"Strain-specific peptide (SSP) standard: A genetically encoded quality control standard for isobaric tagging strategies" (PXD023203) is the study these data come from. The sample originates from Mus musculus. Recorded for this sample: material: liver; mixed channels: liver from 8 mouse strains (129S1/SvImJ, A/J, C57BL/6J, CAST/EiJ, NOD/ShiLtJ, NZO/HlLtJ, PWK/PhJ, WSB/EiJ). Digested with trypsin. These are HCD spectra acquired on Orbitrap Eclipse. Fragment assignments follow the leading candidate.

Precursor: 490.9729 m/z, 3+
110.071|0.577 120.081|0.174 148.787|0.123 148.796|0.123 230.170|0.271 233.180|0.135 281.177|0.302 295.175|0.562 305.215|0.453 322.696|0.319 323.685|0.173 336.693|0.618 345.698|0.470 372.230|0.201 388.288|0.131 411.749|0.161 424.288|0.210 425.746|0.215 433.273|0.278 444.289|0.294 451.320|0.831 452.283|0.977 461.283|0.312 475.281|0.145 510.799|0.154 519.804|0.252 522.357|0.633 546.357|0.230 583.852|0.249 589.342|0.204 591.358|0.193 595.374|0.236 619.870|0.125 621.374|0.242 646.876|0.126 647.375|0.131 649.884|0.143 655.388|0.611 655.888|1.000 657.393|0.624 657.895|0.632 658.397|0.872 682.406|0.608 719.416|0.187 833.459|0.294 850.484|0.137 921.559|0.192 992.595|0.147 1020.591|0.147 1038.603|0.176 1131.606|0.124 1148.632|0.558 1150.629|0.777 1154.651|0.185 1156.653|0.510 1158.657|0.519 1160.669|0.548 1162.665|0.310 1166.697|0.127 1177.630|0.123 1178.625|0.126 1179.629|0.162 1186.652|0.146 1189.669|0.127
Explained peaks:
* 451.32 = y1
* 522.36 = y2
* 305.22 = tag ion
* 833.46 = b4-NH3
* 425.75 = b4++
* 591.36 = b2-NH3
* 719.42 = b3-NH3
* 120.08 = imm. F
* 510.80 = b6++
* 992.60 = a6
* 1020.59 = b6
* 475.28 = b5++
* 850.48 = b4
Proposed peptide: (+304.21)-RFQNVAK(+304.21) (prob. 0.90)
Mods: a TMTpro tag on the N-terminus and a TMTpro tag on K7 | Chemical formula: C54[13C]14H113N15[15N]4O16 | Precursor mass error: +0.3 ppm | Intensity explained: 18% | Bonds covered: 3 of 6 | Observed mass: 1469.897 Da | Order not fixed by the main ion series: R1-N4